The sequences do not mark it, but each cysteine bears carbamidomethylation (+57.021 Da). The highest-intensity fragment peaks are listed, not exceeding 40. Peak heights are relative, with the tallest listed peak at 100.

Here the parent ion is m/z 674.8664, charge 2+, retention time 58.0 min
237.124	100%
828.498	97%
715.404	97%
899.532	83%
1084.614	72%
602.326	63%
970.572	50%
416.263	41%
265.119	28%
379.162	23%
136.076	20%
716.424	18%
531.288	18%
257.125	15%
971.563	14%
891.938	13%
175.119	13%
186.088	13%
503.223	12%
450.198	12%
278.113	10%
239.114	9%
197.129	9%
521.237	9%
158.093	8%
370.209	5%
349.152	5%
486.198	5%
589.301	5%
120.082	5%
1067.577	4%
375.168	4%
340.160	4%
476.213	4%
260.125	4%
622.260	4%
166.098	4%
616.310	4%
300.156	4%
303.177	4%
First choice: TYNAALIADLAGR
Conf.: confident
Modified residues: none
Formula: C59H97N17O19
Calculated monoisotopic mass: 1347.7147 Da
Matched intensity: 89%
Cleavages seen: 10 of 12
From protein: TPR domain protein (BruAb1_0425, Q57EW3)
Organism: Brucella abortus
Measured neutral mass: 1347.718 Da
Explained peaks: 175.119 = y1, 303.177 = y3, 416.263 = y4, 531.288 = y5, 602.326 = y6, 715.404 = y7, 828.498 = y8, 899.532 = y9, 970.572 = y10, 1084.614 = y11, 265.119 = b2, 379.162 = b3, 450.198 = b4, 521.237 = b5, 158.093 = y1-17, 1067.577 = y11-17, 503.223 = b5-18, 616.310 = b6-18, 237.124 = a2, 186.088 = int NA, 257.125 = int NAA, 278.113 = int YN, 300.156 = int IAD, 349.152 = int YNA, 370.209 = int NAAL, 136.076 = imm. Y

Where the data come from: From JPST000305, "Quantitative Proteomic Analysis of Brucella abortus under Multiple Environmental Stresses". Sample origin: Brucella abortus. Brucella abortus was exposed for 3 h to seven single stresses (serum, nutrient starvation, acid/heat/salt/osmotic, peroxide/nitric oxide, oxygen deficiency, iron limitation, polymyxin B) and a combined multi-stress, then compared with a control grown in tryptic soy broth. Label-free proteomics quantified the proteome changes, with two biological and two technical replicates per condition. Conditions of this sample: strain: 104-M; material: cells. The peptides result from digestion with trypsin. The experiment used Q Exactive as its mass spectrometer.